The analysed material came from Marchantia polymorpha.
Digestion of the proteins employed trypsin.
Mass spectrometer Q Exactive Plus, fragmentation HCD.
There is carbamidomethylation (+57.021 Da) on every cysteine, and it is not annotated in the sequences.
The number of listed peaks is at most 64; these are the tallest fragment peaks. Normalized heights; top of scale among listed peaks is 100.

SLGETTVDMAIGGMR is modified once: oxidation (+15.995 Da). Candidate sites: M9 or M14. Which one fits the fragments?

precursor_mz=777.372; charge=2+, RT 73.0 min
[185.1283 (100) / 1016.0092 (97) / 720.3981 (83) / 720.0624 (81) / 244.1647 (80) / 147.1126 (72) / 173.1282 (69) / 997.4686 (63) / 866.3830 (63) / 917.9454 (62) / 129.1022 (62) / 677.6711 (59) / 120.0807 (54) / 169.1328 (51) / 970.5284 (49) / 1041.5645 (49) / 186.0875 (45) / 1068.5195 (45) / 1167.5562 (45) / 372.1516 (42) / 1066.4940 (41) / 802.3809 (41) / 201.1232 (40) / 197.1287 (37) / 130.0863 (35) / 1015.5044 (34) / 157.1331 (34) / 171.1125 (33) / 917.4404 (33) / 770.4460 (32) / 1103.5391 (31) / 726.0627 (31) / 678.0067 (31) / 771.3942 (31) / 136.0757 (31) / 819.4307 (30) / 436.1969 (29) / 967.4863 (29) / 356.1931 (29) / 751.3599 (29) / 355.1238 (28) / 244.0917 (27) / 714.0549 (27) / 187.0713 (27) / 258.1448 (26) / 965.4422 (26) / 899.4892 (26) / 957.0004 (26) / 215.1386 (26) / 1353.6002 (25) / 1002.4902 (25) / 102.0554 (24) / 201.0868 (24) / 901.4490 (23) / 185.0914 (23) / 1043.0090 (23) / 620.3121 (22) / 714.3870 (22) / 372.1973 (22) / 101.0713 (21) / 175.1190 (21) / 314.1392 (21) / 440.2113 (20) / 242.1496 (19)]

Modification site M14, peptide SLGETTVDMAIGGM[+15.9949]R. The observation of y4 at 436.1969 and y6 at 620.3121 is consistent with M14 and inconsistent with M9.

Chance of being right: 98%
Peaks accounted for: y1 at 175.1190, y4 at 436.1969, y6 at 620.3121, y7 at 751.3599, y8 at 866.3830, y9 at 965.4422, y10 at 1066.4940, y11 at 1167.5562, y13 at 1353.6002, b2 at 201.1232, b3 at 258.1448, y4-CH4SO at 372.1973, y9-CH4SO at 901.4490, a2 at 173.1282, imm(E) at 102.0554